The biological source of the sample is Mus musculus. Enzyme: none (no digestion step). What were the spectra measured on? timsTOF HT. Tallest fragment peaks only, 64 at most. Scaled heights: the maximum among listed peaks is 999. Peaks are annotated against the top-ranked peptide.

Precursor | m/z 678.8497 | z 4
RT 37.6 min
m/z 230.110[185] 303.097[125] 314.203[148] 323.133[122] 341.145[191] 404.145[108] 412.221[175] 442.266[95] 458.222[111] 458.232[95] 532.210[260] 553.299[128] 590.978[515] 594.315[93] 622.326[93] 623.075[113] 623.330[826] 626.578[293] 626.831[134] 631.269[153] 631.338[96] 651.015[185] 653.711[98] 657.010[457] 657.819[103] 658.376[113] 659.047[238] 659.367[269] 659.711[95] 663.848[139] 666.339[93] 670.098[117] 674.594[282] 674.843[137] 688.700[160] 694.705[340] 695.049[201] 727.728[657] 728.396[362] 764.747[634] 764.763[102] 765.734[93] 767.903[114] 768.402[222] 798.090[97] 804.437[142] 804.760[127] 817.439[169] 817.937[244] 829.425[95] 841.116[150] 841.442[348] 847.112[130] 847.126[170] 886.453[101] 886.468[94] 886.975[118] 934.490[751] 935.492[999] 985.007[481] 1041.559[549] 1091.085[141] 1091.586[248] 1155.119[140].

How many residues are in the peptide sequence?
21 residues long.

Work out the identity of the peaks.
b2 303.097
b3 404.145
internal-TQVL 442.266
internal-ETQV 458.222
b4 532.210
y13^3+ 590.978
y14^3+ 623.330
b5 631.269
y15^3+ 657.010
prec-NH3^4+ 674.594
prec-NH3^4+ iso1 674.843
y16^3+ 694.705
y17^3+ 727.728
y11^2+ 767.903
y12^2+ 817.439
y12^2+ iso1 817.937
y20^3+ 847.112
y14^2+ 934.490
y15^2+ 985.007
y16^2+ 1041.559
y17^2+ 1091.085
y17^2+ iso1 1091.586
y18^2+ 1155.119

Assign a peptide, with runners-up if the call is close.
{"[Acetyl]-METQVLTPHVYWAQRHRELYL": "firm, 99%"}

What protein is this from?
Very-long-chain (3R)-3-hydroxyacyl-CoA dehydratase 3 (Hacd3, Q8K2C9), residues 1 to 21.